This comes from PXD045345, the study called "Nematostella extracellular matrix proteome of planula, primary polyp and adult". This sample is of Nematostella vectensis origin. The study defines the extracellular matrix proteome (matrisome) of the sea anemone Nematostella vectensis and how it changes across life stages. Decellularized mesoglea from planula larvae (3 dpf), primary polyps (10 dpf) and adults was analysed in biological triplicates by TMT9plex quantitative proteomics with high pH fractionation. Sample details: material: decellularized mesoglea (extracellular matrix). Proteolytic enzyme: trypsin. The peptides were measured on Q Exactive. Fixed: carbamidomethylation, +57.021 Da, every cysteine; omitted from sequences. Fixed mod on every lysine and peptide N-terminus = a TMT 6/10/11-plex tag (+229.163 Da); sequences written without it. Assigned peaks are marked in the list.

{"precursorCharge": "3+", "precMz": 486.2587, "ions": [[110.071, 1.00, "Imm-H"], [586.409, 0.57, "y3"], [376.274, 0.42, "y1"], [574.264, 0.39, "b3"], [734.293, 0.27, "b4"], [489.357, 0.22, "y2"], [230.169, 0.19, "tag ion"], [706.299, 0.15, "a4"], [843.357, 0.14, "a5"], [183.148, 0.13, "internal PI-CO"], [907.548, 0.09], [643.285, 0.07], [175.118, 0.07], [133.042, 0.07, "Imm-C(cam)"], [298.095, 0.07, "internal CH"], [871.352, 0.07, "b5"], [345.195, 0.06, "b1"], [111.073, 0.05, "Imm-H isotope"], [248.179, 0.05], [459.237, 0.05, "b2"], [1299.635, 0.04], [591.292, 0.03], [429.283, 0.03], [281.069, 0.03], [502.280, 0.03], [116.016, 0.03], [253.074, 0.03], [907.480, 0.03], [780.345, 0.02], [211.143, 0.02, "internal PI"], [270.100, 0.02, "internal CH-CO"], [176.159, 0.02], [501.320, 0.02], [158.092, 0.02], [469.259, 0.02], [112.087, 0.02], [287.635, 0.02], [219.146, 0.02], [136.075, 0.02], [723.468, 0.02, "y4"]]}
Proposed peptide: DNDCHPIK (99%)
Calculated monoisotopic mass: 1455.7546 Da | Cleavages seen: 7 of 7 | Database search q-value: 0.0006 | Protein match: Membrane insertase YidC/Oxa/ALB C-terminal domain-containing protein (NEMVEDRAFT_v1g33386, A7RMF7) | Protein positions: 109-116 | Precursor neutral mass: 1455.754 Da | Order not fixed by the main ion series: none